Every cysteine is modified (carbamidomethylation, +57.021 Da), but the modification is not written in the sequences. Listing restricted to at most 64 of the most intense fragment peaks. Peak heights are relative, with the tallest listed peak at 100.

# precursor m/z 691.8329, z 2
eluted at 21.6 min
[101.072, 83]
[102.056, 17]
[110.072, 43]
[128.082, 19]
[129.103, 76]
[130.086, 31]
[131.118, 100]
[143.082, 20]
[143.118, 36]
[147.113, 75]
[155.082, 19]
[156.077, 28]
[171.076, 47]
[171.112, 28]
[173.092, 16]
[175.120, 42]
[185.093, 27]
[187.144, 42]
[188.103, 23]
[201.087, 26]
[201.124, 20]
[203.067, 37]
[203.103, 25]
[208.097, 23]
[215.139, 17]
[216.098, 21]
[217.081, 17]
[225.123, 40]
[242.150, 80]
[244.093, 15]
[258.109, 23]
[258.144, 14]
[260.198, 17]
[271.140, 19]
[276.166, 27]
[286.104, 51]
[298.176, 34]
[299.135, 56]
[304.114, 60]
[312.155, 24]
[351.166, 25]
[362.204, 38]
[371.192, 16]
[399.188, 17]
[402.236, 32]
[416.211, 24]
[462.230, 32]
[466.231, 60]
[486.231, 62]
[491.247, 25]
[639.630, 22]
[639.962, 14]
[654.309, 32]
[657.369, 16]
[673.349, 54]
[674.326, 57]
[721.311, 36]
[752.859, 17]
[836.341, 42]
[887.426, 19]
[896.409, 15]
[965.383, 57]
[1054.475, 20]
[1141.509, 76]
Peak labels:
* 147.113 = y1
* 362.204 = y3
* 491.247 = y4
* 654.309 = y5
* 896.409 = y7
* 1054.475 = y9
* 1141.509 = y10
* 242.150 = b2
* 129.103 = y1-H2O
* 130.086 = y1-NH3
* 258.144 = y2-NH3
* 225.123 = b2-NH3
* 312.155 = b3-NH3
* 101.072 = imm(Q)
* 102.056 = imm(E)
Potential peptides:
1. LQSGTNQYESQK | 0.99
Modified residues: none
Molecular formula: C57H91N17O23
Calculated monoisotopic mass: 1381.6474 Da
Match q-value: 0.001
Source protein: CaLponIn-liKe proteins (clik-3, O61848)
Location: 149-160
Species: Caenorhabditis elegans
Neutral mass: 1381.651 Da

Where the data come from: The study's record names Caenorhabditis elegans and Homo sapiens. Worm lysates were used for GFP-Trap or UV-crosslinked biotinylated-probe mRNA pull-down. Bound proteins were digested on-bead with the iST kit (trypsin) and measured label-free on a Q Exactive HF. Digestion was done with trypsin. Spectra were recorded on Q Exactive HF using HCD fragmentation.